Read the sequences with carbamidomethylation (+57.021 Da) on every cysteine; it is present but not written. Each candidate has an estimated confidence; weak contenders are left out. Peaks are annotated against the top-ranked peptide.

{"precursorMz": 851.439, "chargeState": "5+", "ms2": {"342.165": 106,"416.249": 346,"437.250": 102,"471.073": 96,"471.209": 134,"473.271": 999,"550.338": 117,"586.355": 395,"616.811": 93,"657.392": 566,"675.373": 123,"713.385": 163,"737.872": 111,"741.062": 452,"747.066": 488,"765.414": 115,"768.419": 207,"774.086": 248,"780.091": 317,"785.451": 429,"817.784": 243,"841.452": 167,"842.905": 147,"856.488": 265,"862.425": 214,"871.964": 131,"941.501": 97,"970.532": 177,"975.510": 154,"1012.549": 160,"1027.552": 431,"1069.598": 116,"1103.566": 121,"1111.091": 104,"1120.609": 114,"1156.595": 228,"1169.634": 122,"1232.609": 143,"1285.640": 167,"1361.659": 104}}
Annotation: none made
Putative IDs: not identified

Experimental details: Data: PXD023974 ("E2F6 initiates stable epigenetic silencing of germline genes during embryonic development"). Organism: Mus musculus. Recorded for this sample: strain: E14TG2a embryonic stem cells; material: nuclear extract; genotype: 3xHA-E2F6 expressing; treatment: anti-HA immunoprecipitation. Acquisition was done on Q Exactive Plus.